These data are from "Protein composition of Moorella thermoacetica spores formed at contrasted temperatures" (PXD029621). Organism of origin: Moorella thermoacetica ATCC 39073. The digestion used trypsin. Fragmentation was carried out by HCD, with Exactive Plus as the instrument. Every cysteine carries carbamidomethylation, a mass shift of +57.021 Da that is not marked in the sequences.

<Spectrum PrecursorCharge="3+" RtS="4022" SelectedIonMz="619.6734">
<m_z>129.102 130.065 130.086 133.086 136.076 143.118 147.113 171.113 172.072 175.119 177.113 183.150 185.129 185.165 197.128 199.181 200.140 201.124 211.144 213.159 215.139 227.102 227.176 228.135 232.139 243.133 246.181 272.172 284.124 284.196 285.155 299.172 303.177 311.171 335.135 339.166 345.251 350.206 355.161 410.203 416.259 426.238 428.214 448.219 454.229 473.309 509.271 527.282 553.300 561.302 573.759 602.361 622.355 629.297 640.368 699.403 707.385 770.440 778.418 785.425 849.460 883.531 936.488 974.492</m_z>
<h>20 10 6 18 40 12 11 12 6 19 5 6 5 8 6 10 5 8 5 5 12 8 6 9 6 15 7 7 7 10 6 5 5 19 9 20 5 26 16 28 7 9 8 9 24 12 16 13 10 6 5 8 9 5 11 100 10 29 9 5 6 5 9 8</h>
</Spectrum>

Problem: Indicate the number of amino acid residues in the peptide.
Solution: It has 19 residues.

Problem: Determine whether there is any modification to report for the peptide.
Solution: No, nothing to report.

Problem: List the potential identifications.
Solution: EGGLAVLYGNLAPEGAVVK
Confidence: almost certain, 99%

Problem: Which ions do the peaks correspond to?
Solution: {"y1-H2O": 129.10, "y1-NH3": 130.09, "imm. Y": 136.08, "GL-CO internal": 143.12, "y1": 147.11, "GL internal": 171.11, "GN internal": 172.07, "LA internal": 185.13, "VL-CO internal": 185.17, "NL-CO internal": 200.14, "VL internal": 213.16, "PE internal": 227.10, "NL internal": 228.14, "y2": 246.18, "PEG internal": 284.12, "LAV internal": 284.20, "GNL internal": 285.16, "NLA internal": 299.17, "YGN internal": 335.14, "b4-H2O": 339.17, "y3": 345.25, "y7(2+)": 350.21, "APEG internal": 355.16, "b5-H2O": 410.20, "b5": 428.21, "LYGN internal": 448.22, "PEGAV internal": 454.23, "y5": 473.31, "b6-H2O": 509.27, "b6": 527.28, "PEGAVV internal": 553.30, "b7-H2O": 622.36, "b7": 640.37, "y7": 699.40, "y8": 770.44, "b8-H2O": 785.43, "y9": 883.53, "b10": 974.49}

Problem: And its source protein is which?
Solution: Dihydroxy-acid dehydratase (ilvD, Q2RG93), residues 370 to 388 (other genes whose proteins hold it: 2).

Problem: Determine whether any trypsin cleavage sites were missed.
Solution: No missed cleavages.

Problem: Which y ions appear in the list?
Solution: y1, y2, y3, y5, y7, y8 and y9.